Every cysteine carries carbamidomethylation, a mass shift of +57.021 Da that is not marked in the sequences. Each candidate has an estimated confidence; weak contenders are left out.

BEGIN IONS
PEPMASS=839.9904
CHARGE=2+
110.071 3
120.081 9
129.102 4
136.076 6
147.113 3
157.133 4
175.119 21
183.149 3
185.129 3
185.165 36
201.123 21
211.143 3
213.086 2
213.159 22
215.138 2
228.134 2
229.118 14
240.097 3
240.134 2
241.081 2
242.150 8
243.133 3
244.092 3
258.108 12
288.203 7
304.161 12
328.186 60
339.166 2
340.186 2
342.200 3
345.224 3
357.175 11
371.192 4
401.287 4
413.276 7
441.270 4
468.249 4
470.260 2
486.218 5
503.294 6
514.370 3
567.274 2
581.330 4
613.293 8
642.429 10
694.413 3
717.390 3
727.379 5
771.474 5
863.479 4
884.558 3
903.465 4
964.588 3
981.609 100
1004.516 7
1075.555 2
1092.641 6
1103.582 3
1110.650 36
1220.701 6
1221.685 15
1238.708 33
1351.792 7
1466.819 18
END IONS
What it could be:
1. VIDIQEPLEQLILR	near certain
Elemental formula: C76H131N19O23; Cleavages seen: 12 of 13; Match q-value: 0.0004; Precursor neutral mass: 1677.966 Da; Residues the ladder does not order: V1-I2
Ion assignments: 175.119 y(1), 183.149 PL-CO internal, 185.165 a(2), 201.123 ID-CO internal, 211.143 PL internal, 213.159 b(2), 215.138 LE-CO internal, 229.118 ID internal, 240.097 QE-H2O internal, 242.150 IQ internal, 243.133 LE internal, 258.108 QE internal, 288.203 y(2), 328.186 b(3), 340.186 EPL internal, 342.200 IDI internal, 357.175 DIQ internal, 371.192 IQE internal, 401.287 y(3), 413.276 a(4), 441.270 b(4), 470.260 IDIQ internal, 486.218 DIQE internal, 514.370 y(4), 581.330 PLEQL internal, 642.429 y(5), 694.413 PLEQLI internal, 771.474 y(6), 884.558 y(7), 964.588 y(8)-NH3, 981.609 y(8), 1092.641 y(9)-H2O, 1110.650 y(9), 1220.701 y(10)-H2O, 1221.685 y(10)-NH3, 1238.708 y(10), 1351.792 y(11), 1466.819 y(12)

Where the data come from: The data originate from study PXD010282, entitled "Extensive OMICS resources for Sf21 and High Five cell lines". Species in the dataset: Spodoptera frugiperda and Trichoplusia ni. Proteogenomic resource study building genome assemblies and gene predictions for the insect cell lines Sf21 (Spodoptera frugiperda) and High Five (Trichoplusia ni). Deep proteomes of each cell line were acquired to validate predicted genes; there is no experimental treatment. Sample details: strain: Sf21; material: cells; extract: tryptic peptides, high pH reversed-phase prefractionated; method: MaxQuant Andromeda peak list, HCD FTMS. Digestion of the proteins employed trypsin. Peaks come from MaxQuant's processed lists, in which most multiply charged fragments are given as 1+.